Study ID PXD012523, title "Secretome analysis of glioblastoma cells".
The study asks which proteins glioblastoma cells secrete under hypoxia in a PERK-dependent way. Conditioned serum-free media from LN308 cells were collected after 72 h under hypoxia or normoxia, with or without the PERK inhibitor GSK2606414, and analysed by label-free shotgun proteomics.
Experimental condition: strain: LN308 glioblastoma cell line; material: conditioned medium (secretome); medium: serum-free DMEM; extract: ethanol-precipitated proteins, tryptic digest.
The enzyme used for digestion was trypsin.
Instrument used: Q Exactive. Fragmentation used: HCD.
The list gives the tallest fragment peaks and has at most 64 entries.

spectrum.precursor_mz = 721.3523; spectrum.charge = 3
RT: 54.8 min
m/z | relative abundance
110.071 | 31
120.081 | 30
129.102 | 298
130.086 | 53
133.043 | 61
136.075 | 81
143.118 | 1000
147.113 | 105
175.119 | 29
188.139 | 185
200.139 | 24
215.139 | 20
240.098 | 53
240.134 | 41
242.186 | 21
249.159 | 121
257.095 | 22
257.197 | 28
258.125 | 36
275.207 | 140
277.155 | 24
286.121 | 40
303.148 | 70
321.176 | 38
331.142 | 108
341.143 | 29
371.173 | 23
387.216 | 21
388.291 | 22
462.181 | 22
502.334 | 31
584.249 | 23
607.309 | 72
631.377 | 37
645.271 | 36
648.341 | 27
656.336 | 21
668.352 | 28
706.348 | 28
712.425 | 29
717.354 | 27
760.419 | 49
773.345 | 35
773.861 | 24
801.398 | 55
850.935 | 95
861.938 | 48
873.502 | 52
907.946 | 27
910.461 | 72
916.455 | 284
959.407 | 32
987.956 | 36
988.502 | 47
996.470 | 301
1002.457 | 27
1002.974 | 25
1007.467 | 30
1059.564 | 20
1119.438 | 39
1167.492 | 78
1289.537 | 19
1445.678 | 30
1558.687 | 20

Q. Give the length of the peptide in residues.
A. 17 residues long.

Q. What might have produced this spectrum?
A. {"(+57.02)-LC(+57.02)MVRPC(+57.02)EADLEENIKK": "85%", "something unlisted": "15%"}

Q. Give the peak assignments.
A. 147.113 -> y1, 275.207 -> y2, 388.291 -> y3, 502.334 -> y4, 631.377 -> y5, 760.419 -> y6, 873.502 -> y7, 1059.564 -> y9, 801.398 -> y13²⁺, 850.935 -> y14²⁺, 916.455 -> y15²⁺, 996.470 -> y16²⁺, 331.142 -> b2, 462.181 -> b3, 717.354 -> b5, 1289.537 -> b10, 645.271 -> b10²⁺, 129.102 -> y1-H2O, 130.086 -> y1-NH3, 257.197 -> y2-H2O, 907.946 -> y15-NH3²⁺, 987.956 -> y16-NH3²⁺, 143.118 -> a1, 303.148 -> a2, 242.186 -> internal IK, 387.216 -> internal MVR, 133.043 -> immonium C(cam)

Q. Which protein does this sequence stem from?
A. CCN family member 2 (CCN2, P29279), residues 236 to 252.

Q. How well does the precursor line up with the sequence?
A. Since the calculated m/z is 721.3516, the error works out to +1.0 ppm.

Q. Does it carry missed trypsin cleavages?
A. Yes, 1: after K16.